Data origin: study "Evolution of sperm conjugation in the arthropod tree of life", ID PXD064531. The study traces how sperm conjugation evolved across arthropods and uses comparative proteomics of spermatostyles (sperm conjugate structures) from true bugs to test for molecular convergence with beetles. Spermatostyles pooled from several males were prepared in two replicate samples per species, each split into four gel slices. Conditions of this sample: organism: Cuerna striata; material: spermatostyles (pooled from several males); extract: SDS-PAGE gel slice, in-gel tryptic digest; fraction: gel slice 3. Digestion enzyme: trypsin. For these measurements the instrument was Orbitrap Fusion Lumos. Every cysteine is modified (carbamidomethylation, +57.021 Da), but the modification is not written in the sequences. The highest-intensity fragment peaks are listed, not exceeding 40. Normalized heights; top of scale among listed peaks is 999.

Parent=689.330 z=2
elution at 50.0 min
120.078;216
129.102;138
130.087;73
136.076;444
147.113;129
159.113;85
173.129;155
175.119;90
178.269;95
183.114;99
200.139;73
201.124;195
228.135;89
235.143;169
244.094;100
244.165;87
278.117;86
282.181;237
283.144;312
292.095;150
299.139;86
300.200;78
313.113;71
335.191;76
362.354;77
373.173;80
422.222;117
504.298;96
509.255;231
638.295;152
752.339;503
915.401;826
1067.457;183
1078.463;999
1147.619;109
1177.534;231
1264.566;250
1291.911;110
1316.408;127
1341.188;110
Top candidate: no confident match
Neutral mass: 1376.645 Da